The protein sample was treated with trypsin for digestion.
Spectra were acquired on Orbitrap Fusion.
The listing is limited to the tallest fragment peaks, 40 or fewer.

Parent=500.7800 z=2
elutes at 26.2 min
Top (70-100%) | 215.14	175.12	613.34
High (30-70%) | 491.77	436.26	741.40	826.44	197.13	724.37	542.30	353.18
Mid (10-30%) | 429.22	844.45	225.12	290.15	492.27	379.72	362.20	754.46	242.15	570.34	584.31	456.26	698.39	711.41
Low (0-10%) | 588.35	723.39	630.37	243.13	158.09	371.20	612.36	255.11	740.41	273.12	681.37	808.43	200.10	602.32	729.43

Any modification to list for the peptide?
No reportable modification.

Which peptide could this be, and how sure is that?
ELQALRDR
ID confidence: secure, 98%

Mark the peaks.
y1-NH3 158.09; y1 175.12; internal QA 200.10; a2 215.14; b2-H2O 225.12; internal LQ 242.15; b2 243.13; y2-NH3 273.12; y2 290.15; b3-H2O 353.18; y6++ 379.72; y3-NH3 429.22; y7++ 436.26; internal ALRD 456.26; precursor-H2O++ 491.77; precursor-NH3++ 492.27; y4-NH3 542.30; y5-H2O 612.36; y5-NH3 613.34; y5 630.37; b6 711.41; y6-H2O 740.41; y6-NH3 741.40; b7-H2O 808.43; b7 826.44